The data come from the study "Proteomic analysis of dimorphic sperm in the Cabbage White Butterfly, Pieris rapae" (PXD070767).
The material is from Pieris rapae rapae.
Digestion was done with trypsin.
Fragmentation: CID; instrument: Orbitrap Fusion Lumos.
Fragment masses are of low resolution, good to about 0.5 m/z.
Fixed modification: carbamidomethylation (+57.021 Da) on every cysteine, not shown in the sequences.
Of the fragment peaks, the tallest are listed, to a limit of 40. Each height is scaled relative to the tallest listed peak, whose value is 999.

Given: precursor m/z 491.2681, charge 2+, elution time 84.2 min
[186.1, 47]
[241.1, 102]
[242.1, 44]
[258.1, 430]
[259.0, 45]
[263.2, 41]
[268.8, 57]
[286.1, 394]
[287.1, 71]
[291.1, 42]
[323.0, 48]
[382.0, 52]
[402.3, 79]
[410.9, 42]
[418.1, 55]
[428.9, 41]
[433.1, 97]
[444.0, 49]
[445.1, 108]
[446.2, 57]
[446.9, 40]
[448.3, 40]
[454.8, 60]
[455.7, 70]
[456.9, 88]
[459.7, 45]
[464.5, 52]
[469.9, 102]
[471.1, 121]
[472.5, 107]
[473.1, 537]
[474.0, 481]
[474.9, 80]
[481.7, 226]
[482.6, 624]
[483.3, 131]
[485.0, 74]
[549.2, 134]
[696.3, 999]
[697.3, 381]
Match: WVFFINR
Estimated probability: 0.80
Alternatives: none of these, probability 0.20
Observed mass: 980.522 Da
Annotated peaks:
258.1  a2
286.1  b2
433.1  b3
482.6  precursor-H2O(2+)
549.2  y4
696.3  y5
697.3  y5 13C